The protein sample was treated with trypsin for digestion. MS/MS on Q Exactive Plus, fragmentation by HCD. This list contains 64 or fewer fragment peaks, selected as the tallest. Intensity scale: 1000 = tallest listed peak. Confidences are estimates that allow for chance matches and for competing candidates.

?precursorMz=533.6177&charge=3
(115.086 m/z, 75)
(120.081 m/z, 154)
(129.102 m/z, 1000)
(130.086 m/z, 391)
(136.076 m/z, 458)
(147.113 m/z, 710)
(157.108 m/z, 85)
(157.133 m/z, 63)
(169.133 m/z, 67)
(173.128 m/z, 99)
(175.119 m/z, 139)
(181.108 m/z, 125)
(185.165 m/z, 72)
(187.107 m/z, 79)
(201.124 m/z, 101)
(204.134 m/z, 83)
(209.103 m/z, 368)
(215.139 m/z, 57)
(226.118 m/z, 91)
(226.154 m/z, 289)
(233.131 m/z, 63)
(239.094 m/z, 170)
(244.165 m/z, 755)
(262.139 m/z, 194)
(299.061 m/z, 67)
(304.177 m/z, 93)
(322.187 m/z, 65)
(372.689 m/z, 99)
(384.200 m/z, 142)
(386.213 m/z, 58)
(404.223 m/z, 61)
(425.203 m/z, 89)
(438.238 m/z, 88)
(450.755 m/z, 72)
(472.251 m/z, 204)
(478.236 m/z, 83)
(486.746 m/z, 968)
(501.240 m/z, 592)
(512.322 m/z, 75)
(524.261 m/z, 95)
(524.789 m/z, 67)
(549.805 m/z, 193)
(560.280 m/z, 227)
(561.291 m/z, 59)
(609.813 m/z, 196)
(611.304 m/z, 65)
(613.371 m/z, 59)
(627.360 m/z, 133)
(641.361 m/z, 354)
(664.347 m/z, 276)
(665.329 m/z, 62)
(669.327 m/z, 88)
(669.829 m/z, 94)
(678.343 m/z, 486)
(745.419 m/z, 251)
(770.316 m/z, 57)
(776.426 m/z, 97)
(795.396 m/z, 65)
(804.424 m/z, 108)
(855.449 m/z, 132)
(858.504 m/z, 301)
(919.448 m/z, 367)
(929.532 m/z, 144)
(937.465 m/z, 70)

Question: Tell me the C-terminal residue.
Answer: K, that is, lysine.

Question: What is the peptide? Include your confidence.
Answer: RGTADSRIN(deam)FVHPK
Match confidence: very high, 98%
Other possibilities: nothing close

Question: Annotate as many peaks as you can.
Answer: 147.113 [y1], 244.165 [y2], 627.360 [y5], 549.805 [y9++], 386.213 [b4], 501.240 [b5], 372.689 [b7++], 486.746 [b9++], 560.280 [b10++], 609.813 [b11++], 678.343 [b12++], 129.102 [y1-H2O], 130.086 [y1-NH3], 226.154 [y2-H2O], 478.236 [b9-NH3++], 669.829 [b12-NH3++], 384.200 [int. FVH], 472.251 [int. DSRI], 120.081 [Imm-F]

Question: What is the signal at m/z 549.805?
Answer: Ion y9++ is the peak at m/z 549.805: the last 9 residues (SRINFVHPK), charge 2+.

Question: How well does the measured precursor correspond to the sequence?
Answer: Theoretical m/z = 533.6181, thus error = -0.8 ppm.

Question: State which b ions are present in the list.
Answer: b4, b5, b7, b9, b10, b11 and b12.

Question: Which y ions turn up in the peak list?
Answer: y1, y2, y5 and y9.